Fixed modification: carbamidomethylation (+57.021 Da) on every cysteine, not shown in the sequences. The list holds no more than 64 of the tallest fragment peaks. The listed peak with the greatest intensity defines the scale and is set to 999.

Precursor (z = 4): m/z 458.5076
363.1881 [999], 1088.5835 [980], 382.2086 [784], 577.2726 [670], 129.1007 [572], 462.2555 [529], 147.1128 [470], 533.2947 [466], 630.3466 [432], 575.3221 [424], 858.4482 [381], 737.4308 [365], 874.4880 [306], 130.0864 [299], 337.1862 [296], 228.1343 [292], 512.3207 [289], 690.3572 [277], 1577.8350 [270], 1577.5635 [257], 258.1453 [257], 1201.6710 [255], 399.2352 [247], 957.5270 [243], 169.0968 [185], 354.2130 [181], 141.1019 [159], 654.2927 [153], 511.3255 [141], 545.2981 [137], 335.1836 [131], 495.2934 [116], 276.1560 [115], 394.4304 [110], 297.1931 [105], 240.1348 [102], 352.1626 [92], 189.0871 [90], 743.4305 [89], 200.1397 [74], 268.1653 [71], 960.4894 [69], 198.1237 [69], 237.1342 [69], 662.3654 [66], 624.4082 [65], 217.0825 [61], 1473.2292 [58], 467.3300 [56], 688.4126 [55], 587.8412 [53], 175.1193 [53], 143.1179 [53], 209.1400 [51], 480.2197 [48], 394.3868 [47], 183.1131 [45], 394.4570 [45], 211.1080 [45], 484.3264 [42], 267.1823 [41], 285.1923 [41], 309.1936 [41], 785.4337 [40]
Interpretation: KGVNLPGAHVDLPAVSEK
Estimated confidence: 0.99
Competing matches: none close
Theoretical neutral mass: 1829.9999 Da | Intensity explained: 70% | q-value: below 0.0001 | Source protein: Pyruvate kinase (A0A3Q0KH21) | Residues: 219-236 | Protein's organism: Schistosoma mansoni | Order not fixed by the main ion series: K1-V3, P6-A8, V10-D11
Peak labels: y3 = 363.1881 | b11 = 1088.5835 | b4-17 = 382.2086 | int. PGAHVD = 577.2726 | y1-18 = 129.1007 | y4 = 462.2555 | y1 = 147.1128 | y5 = 533.2947 | y6 = 630.3466 | b8 = 737.4308 | b9 = 874.4880 | y1-17 = 130.0864 | int. NL = 228.1343 | b5 = 512.3207 | y2-18 = 258.1453 | b12 = 1201.6710 | b4 = 399.2352 | y9 = 957.5270 | b2-17 = 169.0968 | b5-17 = 495.2934 | y2 = 276.1560 | int. HVD = 352.1626 | int. SE-28 = 189.0871 | y7 = 743.4305 | int. NL-28 = 200.1397 | b3-17 = 268.1653 | int. HV = 237.1342 | int. SE = 217.0825 | int. HV-28 = 209.1400 | a5 = 484.3264 | b3-18 = 267.1823 | b3 = 285.1923

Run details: Organism: Schistosoma mansoni. Recorded for this sample: material: esophageal fragment; time: adult, 45 days after mouse infection. Proteolysis: trypsin.